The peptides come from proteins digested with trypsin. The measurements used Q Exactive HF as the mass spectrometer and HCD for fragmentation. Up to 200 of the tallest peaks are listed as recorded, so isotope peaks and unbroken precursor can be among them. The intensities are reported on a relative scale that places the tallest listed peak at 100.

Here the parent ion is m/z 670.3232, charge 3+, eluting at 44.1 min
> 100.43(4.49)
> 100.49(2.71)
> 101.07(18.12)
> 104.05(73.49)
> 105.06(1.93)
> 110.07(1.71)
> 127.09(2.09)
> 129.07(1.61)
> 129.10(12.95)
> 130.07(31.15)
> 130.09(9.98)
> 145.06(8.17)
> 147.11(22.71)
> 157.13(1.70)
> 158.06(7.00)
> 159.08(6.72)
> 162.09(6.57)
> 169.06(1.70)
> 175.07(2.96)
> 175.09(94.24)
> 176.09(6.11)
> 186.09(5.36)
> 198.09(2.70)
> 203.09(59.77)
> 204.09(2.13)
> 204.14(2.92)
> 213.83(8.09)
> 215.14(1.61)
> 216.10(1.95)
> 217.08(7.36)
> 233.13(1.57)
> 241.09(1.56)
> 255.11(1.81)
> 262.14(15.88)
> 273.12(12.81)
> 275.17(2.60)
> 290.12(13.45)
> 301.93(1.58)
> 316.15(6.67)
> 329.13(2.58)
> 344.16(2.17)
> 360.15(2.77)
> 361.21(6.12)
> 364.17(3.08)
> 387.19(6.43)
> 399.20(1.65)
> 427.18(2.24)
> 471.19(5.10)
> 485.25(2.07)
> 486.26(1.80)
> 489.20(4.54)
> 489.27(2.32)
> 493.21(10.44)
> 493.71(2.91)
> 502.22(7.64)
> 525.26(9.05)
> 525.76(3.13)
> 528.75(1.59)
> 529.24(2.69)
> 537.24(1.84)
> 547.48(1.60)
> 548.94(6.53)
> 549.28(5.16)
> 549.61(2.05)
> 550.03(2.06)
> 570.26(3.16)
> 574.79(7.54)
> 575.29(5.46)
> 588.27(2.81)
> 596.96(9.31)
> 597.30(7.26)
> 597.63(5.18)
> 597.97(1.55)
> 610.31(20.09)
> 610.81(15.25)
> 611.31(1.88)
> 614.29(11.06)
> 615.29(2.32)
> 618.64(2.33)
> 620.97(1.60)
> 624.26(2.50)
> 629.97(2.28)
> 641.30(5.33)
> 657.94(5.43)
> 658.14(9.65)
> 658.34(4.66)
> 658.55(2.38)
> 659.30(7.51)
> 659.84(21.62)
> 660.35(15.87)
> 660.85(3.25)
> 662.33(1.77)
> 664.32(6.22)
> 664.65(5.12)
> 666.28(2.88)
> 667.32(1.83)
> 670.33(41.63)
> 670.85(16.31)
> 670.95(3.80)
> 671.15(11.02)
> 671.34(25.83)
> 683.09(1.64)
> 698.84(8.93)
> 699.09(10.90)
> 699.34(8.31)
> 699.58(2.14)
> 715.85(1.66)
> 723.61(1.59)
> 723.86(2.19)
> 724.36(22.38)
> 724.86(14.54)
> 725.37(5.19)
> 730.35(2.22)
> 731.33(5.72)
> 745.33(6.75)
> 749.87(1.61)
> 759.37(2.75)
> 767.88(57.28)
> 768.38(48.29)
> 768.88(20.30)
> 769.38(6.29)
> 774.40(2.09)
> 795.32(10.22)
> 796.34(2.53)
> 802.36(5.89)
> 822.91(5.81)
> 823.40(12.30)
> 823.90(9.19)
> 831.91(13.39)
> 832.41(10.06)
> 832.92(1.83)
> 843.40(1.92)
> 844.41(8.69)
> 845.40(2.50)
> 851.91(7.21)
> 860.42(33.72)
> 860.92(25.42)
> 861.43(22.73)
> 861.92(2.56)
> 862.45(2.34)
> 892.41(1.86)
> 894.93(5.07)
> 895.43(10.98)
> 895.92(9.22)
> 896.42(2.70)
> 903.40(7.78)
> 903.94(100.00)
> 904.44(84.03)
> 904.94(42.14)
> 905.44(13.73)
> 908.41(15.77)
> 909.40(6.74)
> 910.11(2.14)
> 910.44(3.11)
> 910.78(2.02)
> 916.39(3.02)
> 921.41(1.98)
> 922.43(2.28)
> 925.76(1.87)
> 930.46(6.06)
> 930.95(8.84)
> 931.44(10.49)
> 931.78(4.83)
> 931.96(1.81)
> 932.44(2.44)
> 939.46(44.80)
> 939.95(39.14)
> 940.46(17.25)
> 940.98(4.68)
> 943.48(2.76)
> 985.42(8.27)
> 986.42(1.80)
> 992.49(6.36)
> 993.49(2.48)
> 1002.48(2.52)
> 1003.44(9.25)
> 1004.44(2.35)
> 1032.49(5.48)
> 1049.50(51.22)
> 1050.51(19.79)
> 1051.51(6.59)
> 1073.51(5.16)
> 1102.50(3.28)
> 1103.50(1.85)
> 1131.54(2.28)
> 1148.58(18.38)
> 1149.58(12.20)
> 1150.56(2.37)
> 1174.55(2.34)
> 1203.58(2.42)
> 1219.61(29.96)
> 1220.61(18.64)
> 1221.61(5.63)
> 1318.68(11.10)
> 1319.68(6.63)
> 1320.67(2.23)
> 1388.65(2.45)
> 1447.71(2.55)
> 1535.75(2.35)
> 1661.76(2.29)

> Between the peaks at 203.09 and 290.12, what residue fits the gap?
Here the gap is 87.03, a match for serine (S) with its residue mass of 87.03.

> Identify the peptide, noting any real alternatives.
1. MASGQSEVAVGMSREQVDK [0.99]

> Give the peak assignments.
101.07,imm Q
104.05,imm M
105.06,imm M M+1
129.10,y1-H2O
130.09,y1-NH3
145.06,internal SG
147.11,y1
159.08,internal AS
175.09,a2
176.09,a2 M+1
186.09,internal GQ
198.09,internal QS-H2O
203.09,b2
204.09,b2 M+1
216.10,internal QS
217.08,internal SE
255.11,internal SGQ-H2O
262.14,y2
273.12,internal SGQ
290.12,b3
316.15,internal SEV
329.13,b4-H2O
344.16,internal ASGQ
360.15,internal SGQS
361.21,y3
387.19,internal SEVA
489.27,y4
525.26,y9++
525.76,y9++ M+1
574.79,y10++
575.29,y10++ M+1
610.31,y11++
610.81,y11++ M+1
611.31,y11++ M+2
659.84,y12++
660.35,y12++ M+1
660.85,y12++ M+2
664.32,precursor-H2O+++
664.65,precursor-H2O+++ M+1
715.85,y13-NH3++
724.36,y13++
724.86,y13++ M+1
725.37,y13++ M+2
759.37,y14-NH3++
767.88,y14++
768.38,y14++ M+1
768.88,y14++ M+2
769.38,y14++ M+3
822.91,y15-H2O++
823.40,y15-NH3++
823.90,y15-NH3++ M+1
831.91,y15++
832.41,y15++ M+1
832.92,y15++ M+2
844.41,y7-NH3
851.91,y16-NH3++
860.42,y16++
860.92,y16++ M+1
861.43,y16++ M+2
894.93,y17-H2O++
895.43,y17-NH3++
903.94,y17++
904.44,y17++ M+1
904.94,y17++ M+2
905.44,y17++ M+3
930.46,y18-H2O++
930.95,y18-NH3++
939.46,y18++
939.95,y18++ M+1
940.46,y18++ M+2
992.49,y8
993.49,y8 M+1
1032.49,y9-NH3
1049.50,y9
1050.51,y9 M+1
1051.51,y9 M+2
1131.54,y10-NH3
1148.58,y10
1149.58,y10 M+1
1219.61,y11
1220.61,y11 M+1
1221.61,y11 M+2
1318.68,y12
1319.68,y12 M+1
1447.71,y13
Likely interfering peptide: NRDVEMGNSVIEENEM(ox)K (3+), giving b4 485.25, y4 537.24, b5 614.29, y5 666.28, b6 745.33, y6 795.32, b7 802.36, y7 908.41, b10 1102.50